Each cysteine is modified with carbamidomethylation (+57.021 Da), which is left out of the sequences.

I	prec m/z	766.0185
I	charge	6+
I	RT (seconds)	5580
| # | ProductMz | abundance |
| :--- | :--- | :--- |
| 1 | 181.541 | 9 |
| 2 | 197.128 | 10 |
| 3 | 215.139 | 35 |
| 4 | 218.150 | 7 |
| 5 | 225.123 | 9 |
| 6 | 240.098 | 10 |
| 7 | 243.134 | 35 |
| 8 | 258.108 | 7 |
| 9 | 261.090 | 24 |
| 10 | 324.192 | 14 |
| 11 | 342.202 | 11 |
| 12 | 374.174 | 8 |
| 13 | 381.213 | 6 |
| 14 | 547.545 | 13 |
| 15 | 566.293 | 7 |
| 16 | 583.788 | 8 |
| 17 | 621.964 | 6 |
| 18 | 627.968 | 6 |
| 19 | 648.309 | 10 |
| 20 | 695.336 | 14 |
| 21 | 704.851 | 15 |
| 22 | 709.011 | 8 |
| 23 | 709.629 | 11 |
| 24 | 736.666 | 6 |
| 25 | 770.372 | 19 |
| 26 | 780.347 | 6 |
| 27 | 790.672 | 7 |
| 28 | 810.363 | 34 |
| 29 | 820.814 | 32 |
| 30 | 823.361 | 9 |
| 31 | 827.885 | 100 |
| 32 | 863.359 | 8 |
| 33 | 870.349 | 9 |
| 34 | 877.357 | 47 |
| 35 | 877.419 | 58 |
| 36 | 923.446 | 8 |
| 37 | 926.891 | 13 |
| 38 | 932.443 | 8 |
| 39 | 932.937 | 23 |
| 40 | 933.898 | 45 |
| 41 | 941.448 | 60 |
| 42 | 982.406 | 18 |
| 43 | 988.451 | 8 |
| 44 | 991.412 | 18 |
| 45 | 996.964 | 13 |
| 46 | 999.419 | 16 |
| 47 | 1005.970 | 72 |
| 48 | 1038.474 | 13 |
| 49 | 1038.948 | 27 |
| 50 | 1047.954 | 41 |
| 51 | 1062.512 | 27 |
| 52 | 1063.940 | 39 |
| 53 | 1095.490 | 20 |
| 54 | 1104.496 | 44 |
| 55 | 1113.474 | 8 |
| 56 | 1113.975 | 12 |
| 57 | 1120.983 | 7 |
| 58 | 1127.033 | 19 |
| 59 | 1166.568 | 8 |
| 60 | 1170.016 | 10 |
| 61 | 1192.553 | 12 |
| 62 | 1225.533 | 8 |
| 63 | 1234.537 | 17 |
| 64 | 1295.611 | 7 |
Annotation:
m/z 827.89: y14++
m/z 1005.97: y17++
m/z 941.45: y16++
m/z 877.42: y15++
m/z 933.90: b16++
m/z 1104.50: b19++
m/z 1047.95: b18++
m/z 243.13: b2
m/z 215.14: a2
m/z 810.36: y7
m/z 1062.51: y18++
m/z 1038.95: b18-H2O++
m/z 261.09: internal-ME
m/z 932.94: y16-NH3++
m/z 1095.49: b19-H2O++
m/z 770.37: y13++
m/z 1127.03: y19++
m/z 982.41: b17-H2O++
m/z 991.41: b17++
m/z 1234.54: b21++
m/z 704.85: y12++
m/z 324.19: b3-H2O
m/z 695.34: y6
m/z 1038.47: y9
m/z 996.96: y17-H2O++
m/z 1192.55: y20++
m/z 342.20: b3
m/z 240.10: internal-EQ-H2O
m/z 1170.02: b20++
m/z 197.13: internal-VP
m/z 648.31: y11++
m/z 823.36: b21+++
m/z 225.12: b2-H2O
m/z 1166.57: y10
m/z 1225.53: b21-H2O++
m/z 583.79: y10++
m/z 923.45: y8
m/z 374.17: internal-LME
m/z 932.44: y16-H2O++
m/z 258.11: internal-EQ
m/z 218.15: y2
m/z 566.29: y5
m/z 1295.61: y11
m/z 381.21: y3
m/z 736.67: b19+++
m/z 627.97: y16+++
m/z 780.35: b20+++
Proposed peptide: EIVPYNMAHNAEHEACDLLMEIEQVDMLEKDIDENAYAK
ID confidence: 99%
Modifications: only the fixed ones; Formula: C196H304N50O69S4; Calculated monoisotopic mass: 4590.0699 Da; Precursor error: -0.6 ppm; Matched intensity: 80%; Organism: Homo sapiens; Precursor neutral mass: 4590.067 Da

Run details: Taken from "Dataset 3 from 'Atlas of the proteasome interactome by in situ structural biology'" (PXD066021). The origin of the sample is Homo sapiens. SDA in situ photo-crosslinking, streptavidin pulldown of RPN11-tagged proteasomes, TEV elution, digestion, peptide SEC then SCX fractionation, Orbitrap Eclipse with FAIMS and BoxCar acquisition. Recorded for this sample: strain: HCT116; material: cells; genotype: RPN11 biotin-TEV tagged knock-in; treatment: in situ SDA UV crosslinking. Protease for the digest: trypsin. The spectra were recorded on Orbitrap Eclipse.